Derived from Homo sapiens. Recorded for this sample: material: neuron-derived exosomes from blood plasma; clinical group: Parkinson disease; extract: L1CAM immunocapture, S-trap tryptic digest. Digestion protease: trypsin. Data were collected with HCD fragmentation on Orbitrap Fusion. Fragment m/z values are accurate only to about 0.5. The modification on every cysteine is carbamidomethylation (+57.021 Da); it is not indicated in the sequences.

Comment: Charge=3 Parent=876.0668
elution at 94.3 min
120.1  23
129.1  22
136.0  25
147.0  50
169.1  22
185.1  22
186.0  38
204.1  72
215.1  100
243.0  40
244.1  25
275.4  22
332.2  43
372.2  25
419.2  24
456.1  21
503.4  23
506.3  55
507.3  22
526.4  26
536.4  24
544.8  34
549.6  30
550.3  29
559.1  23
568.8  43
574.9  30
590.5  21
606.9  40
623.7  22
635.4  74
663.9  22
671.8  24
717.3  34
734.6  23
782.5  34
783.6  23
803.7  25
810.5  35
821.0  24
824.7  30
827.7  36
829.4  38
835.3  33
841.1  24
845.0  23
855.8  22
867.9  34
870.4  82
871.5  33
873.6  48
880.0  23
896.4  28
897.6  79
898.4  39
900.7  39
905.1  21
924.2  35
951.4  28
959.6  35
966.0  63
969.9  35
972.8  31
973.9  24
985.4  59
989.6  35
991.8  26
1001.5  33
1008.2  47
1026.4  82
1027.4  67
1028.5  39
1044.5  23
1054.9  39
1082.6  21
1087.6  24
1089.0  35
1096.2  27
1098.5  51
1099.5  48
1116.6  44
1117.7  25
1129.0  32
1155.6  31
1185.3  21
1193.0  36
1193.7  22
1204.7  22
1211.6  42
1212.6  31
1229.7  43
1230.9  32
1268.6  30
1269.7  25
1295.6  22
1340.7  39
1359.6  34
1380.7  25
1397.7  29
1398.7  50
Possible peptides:
#1 (fo)-SSYDVFQLEFNDGAYNIKDSTGK - 0.65
#2 SS(fo)YDVFQLEFNDGAYNIKDSTGK - 0.10
#3 S(fo)SYDVFQLEFNDGAYNIKDSTGK - 0.10
The fragments leave the site open.
Protein match: Fascin (FSCN1, Q16658)
Position in protein: 409-431
Organism: Homo sapiens
Peak identities for the leading candidate: [(870.4, "p-H2O+++"), (635.4, "y6"), (204.1, "y2"), (147.0, "y1"), (1268.6, "y12"), (951.4, "b8-NH3"), (136.0, "imm Y"), (1269.7, "y12 isotope"), (821.0, "y15-H2O++"), (120.1, "imm F"), (129.1, "y1-H2O"), (185.1, "b2-H2O")]